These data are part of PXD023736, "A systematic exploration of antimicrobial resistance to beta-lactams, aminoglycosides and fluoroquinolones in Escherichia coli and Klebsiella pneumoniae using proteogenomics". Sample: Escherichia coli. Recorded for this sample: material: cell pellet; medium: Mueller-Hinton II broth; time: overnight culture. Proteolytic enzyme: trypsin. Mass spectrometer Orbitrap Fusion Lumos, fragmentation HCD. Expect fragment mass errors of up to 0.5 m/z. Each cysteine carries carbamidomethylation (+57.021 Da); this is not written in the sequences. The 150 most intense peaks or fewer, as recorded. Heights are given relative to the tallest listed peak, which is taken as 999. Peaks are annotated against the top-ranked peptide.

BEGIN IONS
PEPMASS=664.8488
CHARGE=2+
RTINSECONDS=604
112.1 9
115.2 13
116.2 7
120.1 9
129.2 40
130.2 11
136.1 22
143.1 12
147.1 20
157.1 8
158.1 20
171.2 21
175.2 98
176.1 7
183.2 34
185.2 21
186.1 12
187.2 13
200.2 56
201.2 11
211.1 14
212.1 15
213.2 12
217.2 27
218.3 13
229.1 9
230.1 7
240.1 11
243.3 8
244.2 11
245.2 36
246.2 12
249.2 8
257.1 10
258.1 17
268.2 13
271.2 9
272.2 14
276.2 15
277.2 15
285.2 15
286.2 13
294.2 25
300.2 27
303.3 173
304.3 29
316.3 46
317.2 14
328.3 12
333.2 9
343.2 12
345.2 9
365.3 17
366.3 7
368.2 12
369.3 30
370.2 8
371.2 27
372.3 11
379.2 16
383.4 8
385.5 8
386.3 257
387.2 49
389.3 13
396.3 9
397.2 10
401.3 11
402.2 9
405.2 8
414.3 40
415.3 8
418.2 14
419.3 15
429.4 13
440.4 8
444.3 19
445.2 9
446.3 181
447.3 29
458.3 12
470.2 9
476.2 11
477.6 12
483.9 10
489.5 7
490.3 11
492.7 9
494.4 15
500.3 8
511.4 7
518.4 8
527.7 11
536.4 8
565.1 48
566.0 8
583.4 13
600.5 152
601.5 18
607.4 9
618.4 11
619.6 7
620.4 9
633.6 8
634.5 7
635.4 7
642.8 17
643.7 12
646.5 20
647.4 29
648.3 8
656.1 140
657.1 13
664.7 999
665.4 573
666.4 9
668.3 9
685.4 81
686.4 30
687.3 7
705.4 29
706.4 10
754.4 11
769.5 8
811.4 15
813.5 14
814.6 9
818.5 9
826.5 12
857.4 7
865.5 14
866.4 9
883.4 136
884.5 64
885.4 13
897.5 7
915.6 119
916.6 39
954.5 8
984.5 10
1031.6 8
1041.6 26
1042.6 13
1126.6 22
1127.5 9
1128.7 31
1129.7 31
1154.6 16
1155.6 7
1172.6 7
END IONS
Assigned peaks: y1 at 175.2 | y3 at 345.2 | y4 at 446.3 | y6 at 618.4 | y7 at 705.4 | y8 at 818.5 | y9 at 915.6 | y12^2 at 600.5 | b2 at 187.2 | b3 at 258.1 | b4 at 414.3 | b9 at 883.4 | b10 at 984.5 | b11 at 1041.6 | b12 at 1154.6 | y1-H2O at 157.1 | y2-NH3 at 271.2 | y9-H2O at 897.5 | b3-H2O at 240.1 | b4-H2O at 396.3 | b4-NH3 at 397.2 | b5-NH3 at 494.4 | b6-NH3 at 607.4 | b9-H2O at 865.5 | a4 at 386.3 | a12 at 1126.6 | prec-H2O^2 at 656.1 | b4 M+1 at 415.3 | y4 M+1 at 447.3 | y7 M+1 at 706.4 | b9 M+1 at 884.5 | y9 M+1 at 916.6 | b11 M+1 at 1042.6 | b12 M+1 at 1155.6
ID: EGARPISGDTGLR - near certain, 99%
Chemical formula: C54H93N19O20
Monoisotopic mass: 1327.6844 Da
Bond coverage: 11 of 12
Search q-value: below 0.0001
Neutral mass: 1327.683 Da
Order not fixed by the main ion series: G8-D9